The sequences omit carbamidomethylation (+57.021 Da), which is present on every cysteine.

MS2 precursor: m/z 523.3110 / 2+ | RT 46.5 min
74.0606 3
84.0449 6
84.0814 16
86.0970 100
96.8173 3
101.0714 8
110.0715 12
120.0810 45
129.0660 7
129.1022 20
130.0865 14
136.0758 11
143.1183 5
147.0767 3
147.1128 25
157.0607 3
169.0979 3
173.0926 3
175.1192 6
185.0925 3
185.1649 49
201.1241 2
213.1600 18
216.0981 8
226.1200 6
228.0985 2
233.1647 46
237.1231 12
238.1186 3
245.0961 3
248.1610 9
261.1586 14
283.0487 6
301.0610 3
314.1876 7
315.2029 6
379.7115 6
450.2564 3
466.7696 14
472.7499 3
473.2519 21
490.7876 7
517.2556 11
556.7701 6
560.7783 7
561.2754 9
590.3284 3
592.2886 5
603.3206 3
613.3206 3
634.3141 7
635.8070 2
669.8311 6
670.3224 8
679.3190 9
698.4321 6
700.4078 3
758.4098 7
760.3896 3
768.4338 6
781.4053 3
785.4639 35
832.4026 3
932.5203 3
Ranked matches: {"LFSNLRPAK": 0.99}
Chemical formula: C48H80N14O12 | Error: -0.5 ppm | Explained intensity: 51% | Taxon: Escherichia coli
Ion assignments: y1 = 147.11, y3 = 315.20, y6 = 698.43, y7 = 785.46, y8^2 = 466.77, b2 = 261.16, b8^2 = 450.26, y1-H2O = 129.10, y1-NH3 = 130.09, y2-NH3 = 201.12, y7-NH3 = 768.43, a2 = 233.16, int. PA = 169.10, Imm-K-NH3 = 84.08, Imm-L/I = 86.10, Imm-F = 120.08

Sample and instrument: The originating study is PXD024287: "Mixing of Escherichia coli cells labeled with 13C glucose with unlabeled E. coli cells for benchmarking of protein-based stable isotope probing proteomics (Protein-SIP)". Taxon: Escherichia coli. Experimental condition: strain: K-12; material: cell pellet; medium: M9 minimal medium with glucose. Proteins were subjected to digestion with trypsin. Instrument: Q Exactive Plus (fragmentation by HCD).